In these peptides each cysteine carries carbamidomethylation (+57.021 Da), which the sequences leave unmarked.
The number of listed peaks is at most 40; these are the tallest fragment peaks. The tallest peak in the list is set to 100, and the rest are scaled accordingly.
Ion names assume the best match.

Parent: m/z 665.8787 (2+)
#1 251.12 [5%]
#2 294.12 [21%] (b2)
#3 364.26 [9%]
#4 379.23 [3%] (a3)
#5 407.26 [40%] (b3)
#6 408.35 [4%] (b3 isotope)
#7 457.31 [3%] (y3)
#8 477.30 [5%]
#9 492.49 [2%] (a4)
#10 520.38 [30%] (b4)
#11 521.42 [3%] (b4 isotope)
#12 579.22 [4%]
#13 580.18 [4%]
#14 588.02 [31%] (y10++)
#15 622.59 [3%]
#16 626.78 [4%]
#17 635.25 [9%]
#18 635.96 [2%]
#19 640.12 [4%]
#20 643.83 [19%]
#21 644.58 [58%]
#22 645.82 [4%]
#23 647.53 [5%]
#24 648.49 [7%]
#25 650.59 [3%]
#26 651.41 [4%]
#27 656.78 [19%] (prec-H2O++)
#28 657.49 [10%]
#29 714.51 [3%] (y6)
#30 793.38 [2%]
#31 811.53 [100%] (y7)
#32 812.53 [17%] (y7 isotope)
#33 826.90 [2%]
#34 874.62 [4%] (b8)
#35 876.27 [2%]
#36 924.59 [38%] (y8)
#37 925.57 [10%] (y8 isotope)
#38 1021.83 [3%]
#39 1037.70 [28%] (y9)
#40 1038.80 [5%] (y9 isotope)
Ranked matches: {"[Carbamyl]-LHLIPSGIFYK": "very likely, 85%", "another sequence or form": "long shot, 15%"}
Calculated mass: 1329.7445 Da; Error: -1.2 ppm; Intensity explained: 68%; Bonds covered: 6 of 10; Protein match: Adenylosuccinate synthetase (purA, P29726); Protein's organism: Bacillus subtilis; Neutral mass: 1329.743 Da; Residues the ladder does not order: S6-I8, F9-K11

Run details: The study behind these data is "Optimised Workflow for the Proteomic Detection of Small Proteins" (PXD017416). The sample is from Bacillus subtilis subsp. subtilis str. 168. Digest: trypsin. The fragments were produced by CID. Fragment masses are of low resolution, good to about 0.5 m/z.